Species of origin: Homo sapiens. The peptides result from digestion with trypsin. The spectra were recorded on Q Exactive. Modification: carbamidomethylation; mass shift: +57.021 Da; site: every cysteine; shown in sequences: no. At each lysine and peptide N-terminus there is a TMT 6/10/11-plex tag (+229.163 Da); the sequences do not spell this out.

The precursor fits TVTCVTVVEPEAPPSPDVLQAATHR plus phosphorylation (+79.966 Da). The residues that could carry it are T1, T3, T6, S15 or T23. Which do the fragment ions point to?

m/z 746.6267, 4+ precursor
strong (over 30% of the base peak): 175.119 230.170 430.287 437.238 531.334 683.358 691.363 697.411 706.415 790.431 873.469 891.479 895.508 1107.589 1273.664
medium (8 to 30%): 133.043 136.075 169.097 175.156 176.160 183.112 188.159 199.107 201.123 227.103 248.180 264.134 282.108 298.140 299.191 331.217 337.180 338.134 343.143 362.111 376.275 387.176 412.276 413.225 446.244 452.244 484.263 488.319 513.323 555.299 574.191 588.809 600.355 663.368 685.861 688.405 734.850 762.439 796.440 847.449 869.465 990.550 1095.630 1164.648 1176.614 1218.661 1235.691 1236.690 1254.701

The assignment to S15 agrees with y(6) at 683.358, y(8) at 895.508 and y(10) at 1107.589, while the assignment to T23 does not. Looking at y(13) 2+ at 734.850, b(6) at 891.479 and b(9) at 1218.661, the match is with S15, not with T6. Take b(3) at 531.334, b(4) at 691.363 and b(6) at 891.479: this evidence fits S15 and not T3. It is on S15, making the peptide TVTCVTVVEPEAPPS(+79.97)PDVLQAATHR.

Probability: 0.99
Fragment ions: 175.119 (y(1)) | 413.225 (y(3)) | 484.263 (y(4)) | 555.299 (y(5)) | 683.358 (y(6)) | 796.440 (y(7)) | 895.508 (y(8)) | 1107.589 (y(10)) | 734.850 (y(13) 2+) | 331.217 (b(1)) | 430.287 (b(2)) | 531.334 (b(3)) | 691.363 (b(4)) | 790.431 (b(5)) | 891.479 (b(6)) | 990.550 (b(7)) | 1218.661 (b(9)) | 1176.614 (y(11)-H3PO4) | 588.809 (y(11)-H3PO4 2+) | 1273.664 (y(12)-H3PO4) | 685.861 (y(13)-H3PO4 2+) | 412.276 (b(2)-H2O) | 513.323 (b(3)-H2O) | 873.469 (b(6)-H2O) | 663.368 (a(4)) | 762.439 (a(5)) | 169.097 (internal AP) | 183.112 (internal VT-H2O) | 199.107 (internal EP-CO) | 201.123 (internal VT) | 227.103 (internal EP) | 298.140 (internal PEA) | 362.111 (internal PPS(+79.97)) | 574.191 (internal PPS(+79.97)PD) | 133.043 (Imm-C(cam)) | 230.170 (tag ion)